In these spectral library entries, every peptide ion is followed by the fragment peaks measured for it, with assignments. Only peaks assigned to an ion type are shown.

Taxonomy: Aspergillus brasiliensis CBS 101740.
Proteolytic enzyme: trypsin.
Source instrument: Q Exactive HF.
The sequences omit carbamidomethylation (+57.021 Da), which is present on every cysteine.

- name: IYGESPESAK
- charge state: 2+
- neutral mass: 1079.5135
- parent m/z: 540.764
	MZ:86.097 ab:100 label:immonium L/I
	MZ:129.102 ab:35 label:y1-18
	MZ:136.075 ab:88 label:immonium Y
	MZ:147.112 ab:15 label:y1
	MZ:249.159 ab:57 label:a2
	MZ:277.155 ab:13 label:b2
	MZ:305.182 ab:10 label:y3
	MZ:531.277 ab:24 label:y5
	MZ:618.312 ab:17 label:y6
	MZ:747.349 ab:8 label:y7
	MZ:804.372 ab:62 label:y8
	MZ:967.430 ab:26 label:y9
Estimated confidence: almost certain, 99%

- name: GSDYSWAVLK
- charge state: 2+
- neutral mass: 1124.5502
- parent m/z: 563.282
	MZ:84.081 ab:13 label:immonium K-17
	MZ:86.097 ab:17 label:immonium L/I
	MZ:88.039 ab:24 label:immonium D
	MZ:117.066 ab:52 label:a2
	MZ:127.050 ab:50 label:b2-18
	MZ:129.102 ab:21 label:y1-18
	MZ:130.086 ab:18 label:y1-17
	MZ:136.076 ab:100 label:immonium Y
	MZ:145.060 ab:48 label:b2
	MZ:147.112 ab:59 label:y1
	MZ:159.092 ab:17 label:immonium W
	MZ:171.113 ab:5 label:AV internal
	MZ:233.092 ab:6 label:YS-18 internal
	MZ:242.076 ab:79 label:b3-18
	MZ:242.185 ab:10 label:y2-18
	MZ:251.102 ab:59 label:YS internal
	MZ:258.122 ab:12 label:WA internal
	MZ:260.086 ab:30 label:b3
	MZ:260.196 ab:66 label:y2
	MZ:274.119 ab:9 label:SW internal
	MZ:279.096 ab:6 label:DY internal
	MZ:345.155 ab:51 label:SWA internal
	MZ:357.191 ab:17 label:WAV internal
	MZ:359.264 ab:31 label:y3
	MZ:366.128 ab:9 label:SDY internal
	MZ:430.303 ab:37 label:y4
	MZ:444.222 ab:22 label:SWAV internal
	MZ:508.217 ab:9 label:YSWA internal
	MZ:616.382 ab:36 label:y5
	MZ:703.411 ab:91 label:y6
	MZ:866.477 ab:31 label:y7
	MZ:981.505 ab:23 label:y8
Estimated confidence: almost certain, 99%